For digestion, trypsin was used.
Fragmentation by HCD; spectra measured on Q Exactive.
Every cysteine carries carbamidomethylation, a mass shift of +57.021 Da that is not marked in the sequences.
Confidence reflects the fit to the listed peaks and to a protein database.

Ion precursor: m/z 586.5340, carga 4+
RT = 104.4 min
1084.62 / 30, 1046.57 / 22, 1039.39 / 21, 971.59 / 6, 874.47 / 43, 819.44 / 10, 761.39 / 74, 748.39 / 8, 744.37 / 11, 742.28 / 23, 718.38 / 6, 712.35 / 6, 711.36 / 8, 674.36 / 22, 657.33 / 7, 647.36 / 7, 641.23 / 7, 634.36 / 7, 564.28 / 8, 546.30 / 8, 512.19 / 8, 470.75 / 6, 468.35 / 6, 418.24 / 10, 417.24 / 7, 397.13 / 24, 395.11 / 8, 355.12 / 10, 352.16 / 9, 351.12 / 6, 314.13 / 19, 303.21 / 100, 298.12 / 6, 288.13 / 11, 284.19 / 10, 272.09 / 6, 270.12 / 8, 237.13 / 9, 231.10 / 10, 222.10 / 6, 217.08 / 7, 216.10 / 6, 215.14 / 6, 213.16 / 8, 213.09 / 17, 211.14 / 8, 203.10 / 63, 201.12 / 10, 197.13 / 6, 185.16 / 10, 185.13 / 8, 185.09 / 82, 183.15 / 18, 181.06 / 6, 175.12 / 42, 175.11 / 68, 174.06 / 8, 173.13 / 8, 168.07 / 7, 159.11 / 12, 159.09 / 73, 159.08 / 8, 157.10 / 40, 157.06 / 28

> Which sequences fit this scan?
#1 TTEWTECHVDPLLSQQDKR	very high

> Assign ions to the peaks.
175.12,y1
303.21,y2
418.24,y3
546.30,y4
674.36,y5
761.39,y6
874.47,y7
1084.62,y9
718.38,y12^2
203.10,b2
657.33,y5-NH3
744.37,y6-NH3
185.09,b2-H2O
314.13,b3-H2O
175.11,a2
173.13,int LS-CO
183.15,int PL-CO
201.12,int LS
211.14,int PL
213.09,int DP
216.10,int SQ
231.10,int TE
237.13,int HV
270.12,int WT-H2O
288.13,int WT
352.16,int HVD
512.19,int CHVD
159.09,Imm-W

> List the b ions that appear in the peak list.
b2.

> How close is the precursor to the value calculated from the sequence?
Against the calculated m/z of 586.5313, the error is +4.6 ppm.

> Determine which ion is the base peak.
That's y2 at m/z 303.21, in other words the last 2 residues (KR), charge 1+.

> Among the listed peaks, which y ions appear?
y1, y2, y3, y4, y5, y6, y7, y9 and y12.